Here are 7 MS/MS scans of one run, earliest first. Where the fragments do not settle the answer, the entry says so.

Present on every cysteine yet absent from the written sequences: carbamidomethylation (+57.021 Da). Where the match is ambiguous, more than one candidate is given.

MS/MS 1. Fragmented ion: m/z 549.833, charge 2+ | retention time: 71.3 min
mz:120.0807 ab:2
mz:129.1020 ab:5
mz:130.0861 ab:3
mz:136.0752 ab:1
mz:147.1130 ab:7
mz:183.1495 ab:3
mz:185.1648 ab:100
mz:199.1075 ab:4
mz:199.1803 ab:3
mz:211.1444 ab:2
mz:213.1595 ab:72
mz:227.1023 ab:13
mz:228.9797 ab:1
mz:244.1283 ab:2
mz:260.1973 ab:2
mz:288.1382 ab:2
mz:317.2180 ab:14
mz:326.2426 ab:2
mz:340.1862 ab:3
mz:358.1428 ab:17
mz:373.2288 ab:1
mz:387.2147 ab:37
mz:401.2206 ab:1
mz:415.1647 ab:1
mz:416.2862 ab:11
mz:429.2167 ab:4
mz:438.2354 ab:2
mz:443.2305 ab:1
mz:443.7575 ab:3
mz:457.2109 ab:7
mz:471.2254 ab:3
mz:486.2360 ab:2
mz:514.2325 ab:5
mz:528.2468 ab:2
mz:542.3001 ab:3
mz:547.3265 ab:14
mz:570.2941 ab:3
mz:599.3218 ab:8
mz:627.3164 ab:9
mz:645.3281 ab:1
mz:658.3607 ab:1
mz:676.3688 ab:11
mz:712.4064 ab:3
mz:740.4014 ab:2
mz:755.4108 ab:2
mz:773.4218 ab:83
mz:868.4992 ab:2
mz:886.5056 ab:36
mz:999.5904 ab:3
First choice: VILPEMVGLK
Confidence in the match: very strong, 99%
Elemental formula: C51H91N11O13S
Bonds covered: 9 of 9
Neutral mass: 1097.651 Da
Interpreted peaks: 129.1020 (y1-H2O) | 130.0861 (y1-NH3) | 147.1130 (y1) | 183.1495 (int(LP-CO)) | 185.1648 (a2) | 199.1075 (int(PE-CO)) | 211.1444 (int(LP)) | 213.1595 (b2) | 227.1023 (int(PE)) | 260.1973 (y2) | 288.1382 (int(MVG)) | 317.2180 (y3) | 326.2426 (b3) | 340.1862 (int(LPE)) | 358.1428 (int(PEM)) | 387.2147 (y7^2) | 401.2206 (int(MVGL)) | 416.2862 (y4) | 443.7575 (y8^2) | 457.2109 (int(PEMV)) | 471.2254 (int(LPEM)) | 514.2325 (int(PEMVG)) | 547.3265 (y5) | 627.3164 (int(PEMVGL)) | 658.3607 (y6-H2O) | 676.3688 (y6) | 755.4108 (y7-H2O) | 773.4218 (y7) | 868.4992 (y8-H2O) | 886.5056 (y8) | 999.5904 (y9)

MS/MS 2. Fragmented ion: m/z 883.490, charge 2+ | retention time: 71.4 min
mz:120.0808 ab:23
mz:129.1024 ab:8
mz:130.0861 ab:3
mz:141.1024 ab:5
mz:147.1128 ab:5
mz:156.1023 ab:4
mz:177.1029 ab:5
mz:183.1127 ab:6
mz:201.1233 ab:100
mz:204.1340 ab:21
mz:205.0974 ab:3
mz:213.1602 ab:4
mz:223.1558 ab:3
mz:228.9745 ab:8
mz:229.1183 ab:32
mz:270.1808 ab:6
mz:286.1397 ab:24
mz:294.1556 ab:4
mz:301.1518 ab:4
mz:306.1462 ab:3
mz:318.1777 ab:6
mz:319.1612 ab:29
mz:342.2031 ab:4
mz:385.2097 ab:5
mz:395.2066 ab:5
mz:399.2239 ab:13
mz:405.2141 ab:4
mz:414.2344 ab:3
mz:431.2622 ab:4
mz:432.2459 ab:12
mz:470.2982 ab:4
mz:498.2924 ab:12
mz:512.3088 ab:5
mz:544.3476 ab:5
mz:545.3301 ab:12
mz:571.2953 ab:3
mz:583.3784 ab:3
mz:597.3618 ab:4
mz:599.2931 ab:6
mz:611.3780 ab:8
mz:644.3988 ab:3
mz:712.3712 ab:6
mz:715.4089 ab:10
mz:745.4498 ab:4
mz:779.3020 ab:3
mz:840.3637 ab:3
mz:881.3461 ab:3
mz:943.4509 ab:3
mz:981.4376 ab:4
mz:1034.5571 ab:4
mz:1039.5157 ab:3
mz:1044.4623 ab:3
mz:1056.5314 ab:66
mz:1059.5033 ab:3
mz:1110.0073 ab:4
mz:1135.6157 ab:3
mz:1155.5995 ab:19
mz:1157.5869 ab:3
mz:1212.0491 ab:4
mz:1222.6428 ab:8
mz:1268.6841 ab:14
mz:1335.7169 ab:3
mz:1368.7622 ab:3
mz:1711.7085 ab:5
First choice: LGVEVLVPEN(deam)GQEIRL
Confidence in the match: strong, 85%
Elemental formula: C78H132N20O26
Bonds covered: 6 of 15
Neutral mass: 1764.965 Da
Interpreted peaks: 270.1808 (b3) | 286.1397 (int(GVE)) | 342.2031 (int(EVL)) | 385.2097 (int(GVEV)) | 399.2239 (b4) | 470.2982 (a5) | 498.2924 (b5) | 583.3784 (a6) | 611.3780 (b6) | 715.4089 (y6) | 1056.5314 (y9) | 1155.5995 (y10) | 1268.6841 (y11)

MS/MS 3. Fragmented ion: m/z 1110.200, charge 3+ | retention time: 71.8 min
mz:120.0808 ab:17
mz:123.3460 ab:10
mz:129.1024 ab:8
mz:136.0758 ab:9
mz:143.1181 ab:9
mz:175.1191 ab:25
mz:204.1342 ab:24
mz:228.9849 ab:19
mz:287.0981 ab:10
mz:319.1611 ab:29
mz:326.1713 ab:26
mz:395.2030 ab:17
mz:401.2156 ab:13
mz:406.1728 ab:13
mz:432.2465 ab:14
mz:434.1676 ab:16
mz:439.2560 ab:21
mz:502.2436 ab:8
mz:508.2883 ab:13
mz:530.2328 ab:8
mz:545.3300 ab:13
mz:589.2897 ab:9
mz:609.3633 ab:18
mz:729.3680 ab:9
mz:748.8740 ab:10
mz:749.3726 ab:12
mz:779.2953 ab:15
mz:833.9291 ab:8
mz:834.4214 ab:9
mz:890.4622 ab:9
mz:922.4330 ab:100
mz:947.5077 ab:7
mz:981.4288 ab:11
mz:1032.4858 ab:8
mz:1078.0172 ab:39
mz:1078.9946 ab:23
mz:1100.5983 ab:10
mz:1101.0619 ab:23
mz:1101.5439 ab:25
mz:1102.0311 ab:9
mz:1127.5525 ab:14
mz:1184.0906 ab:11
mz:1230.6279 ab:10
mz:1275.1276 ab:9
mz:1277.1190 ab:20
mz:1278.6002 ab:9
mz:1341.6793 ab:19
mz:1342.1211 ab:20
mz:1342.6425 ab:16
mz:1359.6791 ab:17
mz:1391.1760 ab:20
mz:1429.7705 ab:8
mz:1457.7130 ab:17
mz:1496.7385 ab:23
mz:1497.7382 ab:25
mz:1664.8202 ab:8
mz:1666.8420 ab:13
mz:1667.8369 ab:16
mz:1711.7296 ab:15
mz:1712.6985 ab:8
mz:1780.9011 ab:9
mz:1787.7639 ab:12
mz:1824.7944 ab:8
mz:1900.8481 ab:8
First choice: GDNFIVEGEIVPVDPESGEMRPFQELMHR as its M+1 isotope
Confidence in the match: strong, 90%
Elemental formula: C145H223N39O47S2
Bonds covered: 9 of 28
Neutral mass: 3327.578 Da (M+1 peak)
Interpreted peaks: 120.0808 (immonium F) | 175.1191 (y1) | 287.0981 (b3) | 406.1728 (a4) | 434.1676 (b4) | 439.2560 (int(EIVP)) | 530.2328 (b5-NH3) | 922.4330 (y15^2) | 1078.0172 (y18^2) | 1127.5525 (y19^2) | 1184.0906 (y20^2) | 1277.1190 (y22^2) | 1391.1760 (y24^2)

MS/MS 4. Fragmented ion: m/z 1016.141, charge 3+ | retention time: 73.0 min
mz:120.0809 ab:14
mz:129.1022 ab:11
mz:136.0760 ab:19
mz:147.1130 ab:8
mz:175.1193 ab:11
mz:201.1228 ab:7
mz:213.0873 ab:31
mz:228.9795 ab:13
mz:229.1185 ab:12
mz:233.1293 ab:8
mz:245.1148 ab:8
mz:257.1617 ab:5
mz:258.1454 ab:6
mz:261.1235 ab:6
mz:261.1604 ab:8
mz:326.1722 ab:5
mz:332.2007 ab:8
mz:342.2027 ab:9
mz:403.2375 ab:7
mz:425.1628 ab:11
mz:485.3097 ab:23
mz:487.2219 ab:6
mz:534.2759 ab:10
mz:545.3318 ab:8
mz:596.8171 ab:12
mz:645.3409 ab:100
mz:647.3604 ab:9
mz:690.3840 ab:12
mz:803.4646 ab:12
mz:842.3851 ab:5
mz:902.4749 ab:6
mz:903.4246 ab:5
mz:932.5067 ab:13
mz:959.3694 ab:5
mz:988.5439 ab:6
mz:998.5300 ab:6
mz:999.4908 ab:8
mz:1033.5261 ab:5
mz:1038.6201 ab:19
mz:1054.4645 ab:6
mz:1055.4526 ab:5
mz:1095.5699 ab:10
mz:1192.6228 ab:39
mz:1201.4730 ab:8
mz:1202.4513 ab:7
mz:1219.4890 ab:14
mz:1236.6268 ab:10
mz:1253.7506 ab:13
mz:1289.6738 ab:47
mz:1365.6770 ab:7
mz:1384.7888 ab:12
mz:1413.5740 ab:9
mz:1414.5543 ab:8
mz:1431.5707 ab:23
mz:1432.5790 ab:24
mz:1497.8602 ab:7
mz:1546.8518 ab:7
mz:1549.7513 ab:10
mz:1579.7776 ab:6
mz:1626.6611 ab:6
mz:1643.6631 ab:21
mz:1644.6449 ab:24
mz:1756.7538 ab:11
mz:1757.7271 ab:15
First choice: ETDEDYRYFPDPDLPPYEISSDLIR as its M+1 isotope
Confidence in the match: strong, 90%
Elemental formula: C137H197N31O48
Bonds covered: 10 of 24
Neutral mass: 3045.401 Da (M+1 peak)
Interpreted peaks: 120.0809 (immonium F) | 136.0760 (immonium Y) | 175.1193 (y1) | 201.1228 (int(IS)) | 213.0873 (b2-H2O) | 229.1185 (int(DL)) | 233.1293 (int(PY-CO)) | 261.1235 (int(PY)) | 326.1722 (int(PDL)) | 342.2027 (int(DLI)) | 487.2219 (int(PPYE)) | 596.8171 (y10^2) | 645.3409 (y11^2) | 690.3840 (y6) | 803.4646 (y7) | 932.5067 (y8) | 1095.5699 (y9) | 1192.6228 (y10) | 1201.4730 (b9-H2O) | 1219.4890 (b9) | 1289.6738 (y11) | 1413.5740 (b11-H2O) | 1414.5543 (b11-NH3) | 1431.5707 (b11) | 1432.5790 (b11 isotope) | 1643.6631 (b13)

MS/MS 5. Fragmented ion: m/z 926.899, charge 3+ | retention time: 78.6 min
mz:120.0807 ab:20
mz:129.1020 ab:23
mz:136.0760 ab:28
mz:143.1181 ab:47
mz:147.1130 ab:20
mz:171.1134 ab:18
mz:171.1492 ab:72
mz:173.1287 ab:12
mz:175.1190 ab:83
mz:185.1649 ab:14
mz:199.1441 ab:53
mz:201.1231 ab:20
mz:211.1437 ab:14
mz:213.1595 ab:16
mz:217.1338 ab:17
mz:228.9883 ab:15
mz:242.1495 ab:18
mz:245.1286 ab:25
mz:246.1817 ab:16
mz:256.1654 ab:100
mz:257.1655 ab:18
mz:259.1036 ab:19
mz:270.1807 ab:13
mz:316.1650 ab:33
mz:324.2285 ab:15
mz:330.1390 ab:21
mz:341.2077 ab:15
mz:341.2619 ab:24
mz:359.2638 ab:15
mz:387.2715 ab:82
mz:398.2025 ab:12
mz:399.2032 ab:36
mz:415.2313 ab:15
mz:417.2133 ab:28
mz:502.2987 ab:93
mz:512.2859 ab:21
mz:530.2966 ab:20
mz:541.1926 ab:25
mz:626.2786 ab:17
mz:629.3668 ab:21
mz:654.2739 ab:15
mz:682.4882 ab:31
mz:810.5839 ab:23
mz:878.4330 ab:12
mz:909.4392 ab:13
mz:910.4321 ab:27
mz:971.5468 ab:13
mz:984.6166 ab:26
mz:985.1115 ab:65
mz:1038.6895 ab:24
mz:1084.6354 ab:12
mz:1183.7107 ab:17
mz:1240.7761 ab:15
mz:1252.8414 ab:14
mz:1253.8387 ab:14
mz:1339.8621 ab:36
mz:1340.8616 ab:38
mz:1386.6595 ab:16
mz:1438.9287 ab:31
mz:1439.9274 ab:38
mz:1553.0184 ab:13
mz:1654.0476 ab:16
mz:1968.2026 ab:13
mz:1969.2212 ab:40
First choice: IVGIASN(deam)GIPFATIVATILDKPLIIVK as its M+1 isotope
Confidence in the match: strong, 90%
Elemental formula: C132H225N29O35
Bonds covered: 9 of 26
Neutral mass: 2777.675 Da (M+1 peak)
Interpreted peaks: 120.0807 (immonium F) | 129.1020 (y1-H2O) | 147.1130 (y1) | 185.1649 (a2) | 213.1595 (b2) | 246.1817 (y2) | 270.1807 (b3) | 359.2638 (y3) | 682.4882 (y6) | 810.5839 (y7) | 1038.6895 (y9) | 1252.8414 (y11) | 1253.8387 (y11 isotope)

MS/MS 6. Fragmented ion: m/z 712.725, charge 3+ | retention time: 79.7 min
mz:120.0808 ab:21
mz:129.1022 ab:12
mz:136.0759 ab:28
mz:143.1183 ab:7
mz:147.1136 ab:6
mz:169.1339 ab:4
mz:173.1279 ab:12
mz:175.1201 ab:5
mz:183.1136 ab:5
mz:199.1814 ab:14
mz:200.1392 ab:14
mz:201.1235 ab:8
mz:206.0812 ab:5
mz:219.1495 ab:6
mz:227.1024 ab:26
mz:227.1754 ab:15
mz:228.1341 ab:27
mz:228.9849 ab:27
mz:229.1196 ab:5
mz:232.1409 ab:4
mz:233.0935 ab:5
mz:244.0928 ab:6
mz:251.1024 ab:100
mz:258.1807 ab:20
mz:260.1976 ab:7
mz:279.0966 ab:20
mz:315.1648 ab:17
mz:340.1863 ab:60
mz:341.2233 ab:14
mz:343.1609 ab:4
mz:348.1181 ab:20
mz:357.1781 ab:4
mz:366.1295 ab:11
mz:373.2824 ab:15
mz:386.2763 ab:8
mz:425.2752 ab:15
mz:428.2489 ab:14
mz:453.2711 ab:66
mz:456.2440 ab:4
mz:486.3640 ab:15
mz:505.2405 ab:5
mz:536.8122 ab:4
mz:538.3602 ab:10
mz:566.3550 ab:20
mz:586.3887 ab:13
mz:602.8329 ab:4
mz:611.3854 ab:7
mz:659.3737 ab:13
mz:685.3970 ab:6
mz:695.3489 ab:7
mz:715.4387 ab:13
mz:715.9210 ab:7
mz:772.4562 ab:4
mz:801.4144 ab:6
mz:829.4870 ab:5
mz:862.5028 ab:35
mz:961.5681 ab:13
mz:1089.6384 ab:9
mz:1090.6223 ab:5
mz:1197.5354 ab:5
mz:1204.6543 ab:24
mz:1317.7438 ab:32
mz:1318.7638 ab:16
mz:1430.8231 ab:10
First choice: DYSLNLILDQVFESLK(me)PK
Confidence in the match: very weak, 25%
Runners-up: DYSLNLILDQVFESLKPK(me) (very weak, 25%)
Neutral mass: 2135.153 Da
Interpreted peaks (best match): 120.0808 (immonium F) | 129.1022 (y1-H2O) | 136.0759 (immonium Y) | 147.1136 (y1) | 173.1279 (int(SL-CO)) | 183.1136 (int(SL-H2O)) | 199.1814 (int(LI-CO)) | 200.1392 (int(LN-CO)) | 201.1235 (int(SL)) | 227.1754 (int(LI)) | 228.1341 (int(LN)) | 229.1196 (int(LD)) | 244.0928 (int(DQ)) | 251.1024 (a2) | 279.0966 (b2) | 315.1648 (int(SLN)) | 343.1609 (int(DQV)) | 348.1181 (b3-H2O) | 357.1781 (int(LDQ)) | 366.1295 (b3) | 386.2763 (y3) | 428.2489 (int(SLNL)) | 456.2440 (int(LDQV)) | 536.8122 (y9-NH3^2) | 586.3887 (y5) | 602.8329 (y10^2) | 659.3737 (y11^2) | 715.4387 (y6) | 715.9210 (y12^2) | 772.4562 (y13^2) | 801.4144 (b7-H2O) | 829.4870 (y14^2) | 862.5028 (y7) | 961.5681 (y8) | 1089.6384 (y9) | 1204.6543 (y10) | 1317.7438 (y11) | 1430.8231 (y12)

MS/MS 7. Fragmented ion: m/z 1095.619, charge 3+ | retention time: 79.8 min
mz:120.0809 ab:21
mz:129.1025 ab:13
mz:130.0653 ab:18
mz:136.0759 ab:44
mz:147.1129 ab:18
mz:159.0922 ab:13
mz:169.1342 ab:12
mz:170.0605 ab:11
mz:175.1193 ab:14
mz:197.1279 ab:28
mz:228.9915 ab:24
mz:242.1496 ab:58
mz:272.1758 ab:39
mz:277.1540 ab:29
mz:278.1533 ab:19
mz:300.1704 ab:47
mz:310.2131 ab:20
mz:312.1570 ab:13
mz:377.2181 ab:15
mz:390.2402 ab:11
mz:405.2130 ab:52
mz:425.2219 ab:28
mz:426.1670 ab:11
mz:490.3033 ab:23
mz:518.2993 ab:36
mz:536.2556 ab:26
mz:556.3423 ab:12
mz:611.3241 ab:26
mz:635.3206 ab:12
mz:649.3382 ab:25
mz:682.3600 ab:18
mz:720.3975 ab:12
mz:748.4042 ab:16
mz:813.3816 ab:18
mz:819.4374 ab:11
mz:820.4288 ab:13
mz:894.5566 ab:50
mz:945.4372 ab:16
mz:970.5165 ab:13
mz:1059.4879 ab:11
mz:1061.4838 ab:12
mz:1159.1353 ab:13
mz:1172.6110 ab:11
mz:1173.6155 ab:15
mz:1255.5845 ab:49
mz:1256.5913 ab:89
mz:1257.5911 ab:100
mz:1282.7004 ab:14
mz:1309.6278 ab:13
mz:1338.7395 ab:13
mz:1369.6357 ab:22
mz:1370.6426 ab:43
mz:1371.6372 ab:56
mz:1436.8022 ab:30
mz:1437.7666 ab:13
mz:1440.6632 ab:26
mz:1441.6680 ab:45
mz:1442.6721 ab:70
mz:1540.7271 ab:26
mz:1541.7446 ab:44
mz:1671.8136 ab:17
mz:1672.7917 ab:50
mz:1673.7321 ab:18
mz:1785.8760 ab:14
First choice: WLIPVLFVLGSSVYVHHIVDDPWPLILR as its M+1 isotope
Confidence in the match: weak, 40%
Neutral mass: 3283.835 Da (M+1 peak)
Interpreted peaks: 120.0809 (immonium F) | 136.0759 (immonium Y) | 159.0922 (immonium W) | 175.1193 (y1) | 272.1758 (a2) | 300.1704 (b2) | 894.5566 (y7)

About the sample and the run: Sample conditions: organism: Metallosphaera javensis; material: whole cells; treatment: none (host monoculture). Enzymatic digestion was performed using trypsin. The mass spectrometer used was Orbitrap Exploris 480, with HCD as the fragmentation method.